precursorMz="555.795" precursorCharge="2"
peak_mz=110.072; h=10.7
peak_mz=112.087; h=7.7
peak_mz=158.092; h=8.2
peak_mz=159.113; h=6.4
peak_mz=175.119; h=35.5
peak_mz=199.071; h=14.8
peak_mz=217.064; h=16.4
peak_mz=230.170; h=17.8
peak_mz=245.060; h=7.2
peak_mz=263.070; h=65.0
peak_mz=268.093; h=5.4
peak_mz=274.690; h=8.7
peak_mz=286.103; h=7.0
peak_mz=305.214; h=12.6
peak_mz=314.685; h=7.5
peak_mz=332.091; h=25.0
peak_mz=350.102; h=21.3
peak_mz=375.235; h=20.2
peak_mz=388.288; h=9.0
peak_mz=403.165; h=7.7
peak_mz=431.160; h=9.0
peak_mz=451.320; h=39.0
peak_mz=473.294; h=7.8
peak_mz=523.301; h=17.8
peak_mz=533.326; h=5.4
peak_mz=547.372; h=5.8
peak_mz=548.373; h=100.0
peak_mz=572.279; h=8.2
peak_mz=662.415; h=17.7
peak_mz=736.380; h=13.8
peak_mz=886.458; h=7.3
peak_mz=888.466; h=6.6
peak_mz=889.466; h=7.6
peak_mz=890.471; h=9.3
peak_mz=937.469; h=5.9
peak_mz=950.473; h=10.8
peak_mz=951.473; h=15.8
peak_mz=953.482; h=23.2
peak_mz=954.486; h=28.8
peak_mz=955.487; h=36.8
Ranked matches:
1. M[+15.9949]DSVNPK[+304.2071] [99%]
PTMs: oxidation on M1 and a TMTpro tag on K7; Calculated mass: 1109.5712 Da; Cleavages seen: 5 of 6; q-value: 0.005; Observed mass: 1109.575 Da
Assigned peaks: 199.07: b2-CH4SO, 245.06: b2-H2O, 263.07: b2, 286.10: b3-CH4SO, 305.21: tag ion, 332.09: b3-H2O, 350.10: b3, 431.16: b4-H2O, 451.32: y1, 548.37: y2, 662.42: y3

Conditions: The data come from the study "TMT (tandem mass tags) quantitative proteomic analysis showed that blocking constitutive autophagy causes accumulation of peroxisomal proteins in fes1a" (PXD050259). Organism of origin: Arabidopsis thaliana. Sample details: material: seedlings; medium: MS solid medium. Protease for the digest: trypsin. Peptides were fragmented with HCD and the spectra were recorded on Q Exactive HF.